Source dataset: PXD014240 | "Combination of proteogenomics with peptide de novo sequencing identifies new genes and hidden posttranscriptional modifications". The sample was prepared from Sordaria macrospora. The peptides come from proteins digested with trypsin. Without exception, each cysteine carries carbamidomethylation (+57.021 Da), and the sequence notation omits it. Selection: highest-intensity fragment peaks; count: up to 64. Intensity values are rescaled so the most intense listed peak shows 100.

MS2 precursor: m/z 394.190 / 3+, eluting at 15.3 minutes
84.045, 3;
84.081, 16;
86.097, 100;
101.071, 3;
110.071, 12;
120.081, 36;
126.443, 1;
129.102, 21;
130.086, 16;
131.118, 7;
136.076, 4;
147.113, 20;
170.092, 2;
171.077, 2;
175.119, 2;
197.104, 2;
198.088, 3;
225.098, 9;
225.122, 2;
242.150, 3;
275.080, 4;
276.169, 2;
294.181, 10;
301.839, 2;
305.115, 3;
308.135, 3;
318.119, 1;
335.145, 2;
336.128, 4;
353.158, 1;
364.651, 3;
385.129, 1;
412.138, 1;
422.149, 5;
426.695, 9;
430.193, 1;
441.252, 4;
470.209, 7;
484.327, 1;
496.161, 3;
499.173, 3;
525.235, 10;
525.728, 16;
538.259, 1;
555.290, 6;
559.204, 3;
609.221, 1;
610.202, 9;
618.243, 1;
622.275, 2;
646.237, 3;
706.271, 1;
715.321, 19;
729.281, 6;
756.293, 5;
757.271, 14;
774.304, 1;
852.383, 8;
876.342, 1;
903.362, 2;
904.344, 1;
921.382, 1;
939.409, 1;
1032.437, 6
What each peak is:
m/z 147.113: y1 +K
m/z 294.181: y2 +F
m/z 441.252: y3 +F
m/z 555.290: y4 +N
m/z 715.321: y5 +C
m/z 852.383: y6 +H
m/z 426.695: y6(2+)
m/z 939.409: y7 +S
m/z 470.209: y7(2+)
m/z 242.150: b2 +IQ
m/z 129.102: y1-H2O
m/z 130.086: y1-NH3
m/z 276.169: y2-H2O
m/z 538.259: y4-NH3
m/z 525.235: y8-H2O(2+)
m/z 525.728: y8-NH3(2+)
m/z 225.122: b2-NH3
m/z 197.104: int(SH-CO)
m/z 225.098: int(SH)
m/z 275.080: int(CN)
m/z 335.145: int(QSH-H2O)
m/z 353.158: int(QSH)
m/z 385.129: int(SHC)
m/z 412.138: int(HCN)
m/z 422.149: int(CNF)
m/z 499.173: int(SHCN)
m/z 559.204: int(HCNF)
m/z 84.045: immonium Q-NH3
m/z 84.081: immonium K-NH3
m/z 86.097: immonium L/I
m/z 101.071: immonium Q
m/z 110.071: immonium H
m/z 120.081: immonium F
Sequences that fit:
1. IQSHCNFFK | 99%
Formula: C53H77N15O14S
Monoisotopic mass: 1179.5495 Da
Intensity explained: 78%
Backbone bonds with an ion: 7 of 8
Protein match: Uncharacterized protein (SMACR_01347, A0A8S8ZUU1)
Measured neutral mass: 1179.548 Da
Order taken from the database: I1-Q2